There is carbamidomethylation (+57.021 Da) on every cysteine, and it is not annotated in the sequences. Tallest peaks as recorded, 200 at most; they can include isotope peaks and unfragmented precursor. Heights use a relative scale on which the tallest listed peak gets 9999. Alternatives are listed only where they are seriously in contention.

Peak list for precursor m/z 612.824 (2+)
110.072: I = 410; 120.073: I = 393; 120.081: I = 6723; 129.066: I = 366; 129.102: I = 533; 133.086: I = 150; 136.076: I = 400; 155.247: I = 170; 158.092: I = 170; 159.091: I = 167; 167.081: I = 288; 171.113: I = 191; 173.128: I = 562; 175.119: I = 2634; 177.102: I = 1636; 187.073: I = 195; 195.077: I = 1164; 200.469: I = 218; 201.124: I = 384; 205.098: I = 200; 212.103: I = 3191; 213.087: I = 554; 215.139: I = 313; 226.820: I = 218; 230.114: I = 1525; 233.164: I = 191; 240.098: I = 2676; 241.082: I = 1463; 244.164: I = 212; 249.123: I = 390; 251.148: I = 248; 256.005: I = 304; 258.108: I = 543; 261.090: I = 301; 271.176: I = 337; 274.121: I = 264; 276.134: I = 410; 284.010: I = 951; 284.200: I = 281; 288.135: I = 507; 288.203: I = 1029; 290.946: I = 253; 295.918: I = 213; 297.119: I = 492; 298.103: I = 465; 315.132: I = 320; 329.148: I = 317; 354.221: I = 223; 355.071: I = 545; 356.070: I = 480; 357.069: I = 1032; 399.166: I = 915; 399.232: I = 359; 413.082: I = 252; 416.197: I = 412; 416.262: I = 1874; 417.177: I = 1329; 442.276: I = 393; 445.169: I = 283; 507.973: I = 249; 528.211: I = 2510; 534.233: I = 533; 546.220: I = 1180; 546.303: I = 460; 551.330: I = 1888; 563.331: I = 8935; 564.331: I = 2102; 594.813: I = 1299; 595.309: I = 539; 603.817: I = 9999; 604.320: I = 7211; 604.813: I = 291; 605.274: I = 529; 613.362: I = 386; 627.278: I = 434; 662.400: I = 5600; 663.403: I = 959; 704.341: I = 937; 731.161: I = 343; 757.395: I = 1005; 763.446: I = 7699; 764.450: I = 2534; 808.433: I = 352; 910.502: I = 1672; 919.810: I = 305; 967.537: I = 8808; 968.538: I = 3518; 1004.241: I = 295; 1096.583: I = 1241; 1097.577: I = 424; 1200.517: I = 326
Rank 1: QEGFTVFQIR
Estimated confidence: very high
Modified residues: none
Formula: C56H85N15O16
Matched intensity: 73%
Bond coverage: 9 of 9
Protein match: Transmembrane protein 266 (TMEM266, Q2M3C6)
Location: 482-491
Organism: Homo sapiens
Ions assigned:
m/z 175.119: y1
m/z 288.203: y2
m/z 416.262: y3
m/z 563.331: y4
m/z 662.400: y5
m/z 763.446: y6
m/z 967.537: y8
m/z 1096.583: y9
m/z 258.108: b2
m/z 315.132: b3
m/z 158.092: y1-17
m/z 271.176: y2-17
m/z 399.232: y3-17
m/z 546.303: y4-17
m/z 240.098: b2-18
m/z 241.082: b2-17
m/z 297.119: b3-18
m/z 298.103: b3-17
m/z 445.169: b4-17
m/z 546.220: b5-17
m/z 230.114: a2
m/z 603.817: p-18^2
m/z 173.128: TV-28 internal
m/z 177.102: GF-28 internal
m/z 187.073: EG internal
m/z 201.124: TV internal
m/z 205.098: GF internal
m/z 249.123: FT internal
m/z 276.134: FQ internal
m/z 120.081: immonium F
m/z 564.331: y4 M+1
m/z 604.320: p-18^2 M+1
m/z 663.403: y5 M+1
m/z 764.450: y6 M+1
m/z 968.538: y8 M+1
m/z 1097.577: y9 M+1

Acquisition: Origin (species): Homo sapiens. Fragmentation | HCD.